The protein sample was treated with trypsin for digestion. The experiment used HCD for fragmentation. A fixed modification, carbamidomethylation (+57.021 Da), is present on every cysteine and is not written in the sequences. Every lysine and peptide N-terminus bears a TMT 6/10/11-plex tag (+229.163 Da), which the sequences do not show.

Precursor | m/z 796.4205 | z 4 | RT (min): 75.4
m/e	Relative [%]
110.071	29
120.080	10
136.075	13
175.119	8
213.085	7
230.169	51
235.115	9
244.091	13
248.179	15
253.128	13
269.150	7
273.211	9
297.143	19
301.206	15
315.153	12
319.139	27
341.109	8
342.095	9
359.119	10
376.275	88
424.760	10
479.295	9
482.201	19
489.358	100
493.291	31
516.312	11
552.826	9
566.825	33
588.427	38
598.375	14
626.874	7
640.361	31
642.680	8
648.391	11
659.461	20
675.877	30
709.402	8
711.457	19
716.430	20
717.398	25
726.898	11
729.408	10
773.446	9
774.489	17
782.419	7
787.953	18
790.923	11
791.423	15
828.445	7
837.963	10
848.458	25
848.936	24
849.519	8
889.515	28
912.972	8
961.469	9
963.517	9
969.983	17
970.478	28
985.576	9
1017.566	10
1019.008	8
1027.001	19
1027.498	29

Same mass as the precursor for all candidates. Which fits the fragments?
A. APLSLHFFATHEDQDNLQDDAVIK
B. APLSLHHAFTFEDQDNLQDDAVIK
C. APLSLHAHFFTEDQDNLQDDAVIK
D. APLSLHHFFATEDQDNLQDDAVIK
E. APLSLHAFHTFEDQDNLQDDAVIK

Option D.

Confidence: firm, 99%
Fragment ions: 489.358 (y(2)); 376.275 (y(1)); 230.169 (intact tag); 588.427 (y(3)); 566.825 (b(8)(2+)); 493.291 (b(7)(2+)); 640.361 (b(9)(2+)); 675.877 (b(10)(2+)); 110.071 (immonium H); 1027.498 (b(16)(2+) M+1); 889.515 (y(6)); 970.478 (b(15)(2+) M+1); 717.398 (b(11)-H2O(2+)); 659.461 (y(4)); 1027.001 (b(16)(2+)); 711.457 (b(5)); 969.983 (b(15)(2+)); 774.489 (y(5)); 791.423 (b(12)(2+) M+1); 301.206 (b(1)); 598.375 (b(4)); 244.091 (int(DQ)); 790.923 (b(12)(2+)); 120.080 (immonium F); 424.760 (b(6)(2+)); 359.119 (int(DQD)); 1017.566 (y(7)); 961.469 (b(15)-NH3(2+)); 985.576 (b(7)); 273.211 (a(1))